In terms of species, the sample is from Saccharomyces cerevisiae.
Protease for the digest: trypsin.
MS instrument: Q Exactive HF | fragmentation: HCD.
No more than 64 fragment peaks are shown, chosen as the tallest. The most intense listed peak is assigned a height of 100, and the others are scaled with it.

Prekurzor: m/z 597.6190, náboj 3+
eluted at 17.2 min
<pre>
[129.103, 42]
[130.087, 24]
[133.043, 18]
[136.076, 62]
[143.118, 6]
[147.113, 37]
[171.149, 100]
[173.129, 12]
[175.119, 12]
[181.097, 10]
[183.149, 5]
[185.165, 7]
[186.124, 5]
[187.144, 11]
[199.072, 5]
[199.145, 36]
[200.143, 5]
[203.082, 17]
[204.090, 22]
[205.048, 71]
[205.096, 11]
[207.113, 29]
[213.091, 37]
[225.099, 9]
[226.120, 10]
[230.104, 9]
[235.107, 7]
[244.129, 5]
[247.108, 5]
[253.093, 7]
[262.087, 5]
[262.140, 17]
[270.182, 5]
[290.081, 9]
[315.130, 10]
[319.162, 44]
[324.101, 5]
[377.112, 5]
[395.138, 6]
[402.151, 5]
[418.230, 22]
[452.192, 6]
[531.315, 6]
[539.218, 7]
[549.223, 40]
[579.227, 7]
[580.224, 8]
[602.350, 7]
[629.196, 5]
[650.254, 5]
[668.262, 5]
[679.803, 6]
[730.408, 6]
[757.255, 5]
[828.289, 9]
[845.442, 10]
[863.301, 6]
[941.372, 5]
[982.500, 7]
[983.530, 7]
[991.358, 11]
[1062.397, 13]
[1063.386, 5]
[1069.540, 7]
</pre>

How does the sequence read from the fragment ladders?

For the precursor at m/z 597.6190 in charge state 3+, the neutral mass is 1789.835 Da.

y-ion ladder, read starting at the C-terminus, from H2O plus a proton (19.018):
y1 147.113: +128.095 = K
y2 262.140: +115.027 = D
y3 319.162: +57.022 = G
y4 418.230: +99.068 = V
y5 531.315: +113.085 = L/I
y6 602.350: +71.035 = A
y7 730.408: +128.058 = Q
y8 845.442: +115.034 = D
y9 982.500: +137.058 = H
Step from the final y ion to the whole peptide (MH+): 808.34 = residues not identified by this step

The b-ion series, read from the N-terminus, with a start of 1.007 (one proton):
b2 199.145: +198.138 = a mass that would fit V + V
b3 270.182: +71.037 = A

b 270.182 plus y 982.500 differs from the neutral mass plus two protons by 539.17 = residues not identified by this step

These steps get as far as {198.138}A{539.17}HDQALVGDK, leaving the gaps open. L = Leu or Ile.

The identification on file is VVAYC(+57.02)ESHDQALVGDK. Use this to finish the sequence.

198.138 Da is VV, whose residues add up to 198.137.
539.17 Da is YC(+57.02)ES, whose residues add up to 539.169.
Total: 1789.830 Da calculated, 1789.835 Da from the precursor.

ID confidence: confident
Peaks accounted for: 129.103 -> y1-H2O; 130.087 -> y1-NH3; 133.043 -> imm(C(cam)); 136.076 -> imm(Y); 147.113 -> y1; 171.149 -> a2; 199.145 -> b2; 207.113 -> int(AY-CO); 225.099 -> int(SH); 235.107 -> int(AY); 244.129 -> y2-H2O; 253.093 -> int(HD); 262.087 -> int(C(+57.02)E-CO); 262.140 -> y2; 270.182 -> b3; 290.081 -> int(C(+57.02)E); 315.130 -> int(DQA); 319.162 -> y3; 324.101 -> int(YC(+57.02)); 377.112 -> int(C(+57.02)ES); 395.138 -> int(AYC(+57.02)); 418.230 -> y4; 452.192 -> int(HDQA); 531.315 -> y5; 602.350 -> y6; 679.803 -> y12++; 730.408 -> y7; 845.442 -> y8; 982.500 -> y9